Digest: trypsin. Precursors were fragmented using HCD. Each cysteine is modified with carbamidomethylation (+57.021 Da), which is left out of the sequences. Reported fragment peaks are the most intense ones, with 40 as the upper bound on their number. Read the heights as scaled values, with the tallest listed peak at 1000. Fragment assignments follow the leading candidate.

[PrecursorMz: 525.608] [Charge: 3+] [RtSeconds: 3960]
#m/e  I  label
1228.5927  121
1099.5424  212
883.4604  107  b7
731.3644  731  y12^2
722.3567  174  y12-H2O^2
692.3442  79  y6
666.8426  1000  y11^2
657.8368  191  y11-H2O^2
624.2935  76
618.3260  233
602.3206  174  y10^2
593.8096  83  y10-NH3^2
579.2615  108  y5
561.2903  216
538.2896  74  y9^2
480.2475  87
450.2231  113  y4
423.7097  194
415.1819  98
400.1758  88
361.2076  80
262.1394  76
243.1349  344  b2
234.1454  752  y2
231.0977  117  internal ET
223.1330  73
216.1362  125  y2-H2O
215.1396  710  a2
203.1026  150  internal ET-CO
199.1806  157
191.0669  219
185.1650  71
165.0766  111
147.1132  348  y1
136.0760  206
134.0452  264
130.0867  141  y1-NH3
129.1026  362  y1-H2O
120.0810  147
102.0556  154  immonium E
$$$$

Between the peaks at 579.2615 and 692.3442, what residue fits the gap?
The spacing of 113.0827 matches leucine or isoleucine (L/I), whose residue mass is 113.0841.

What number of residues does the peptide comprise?
Length: 13 residues.

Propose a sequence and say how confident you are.
LEEQNRLLETDSK [0.99]

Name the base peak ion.
That's y11^2 at m/z 666.8426, in other words the last 11 residues (EQNRLLETDSK), charge 2+.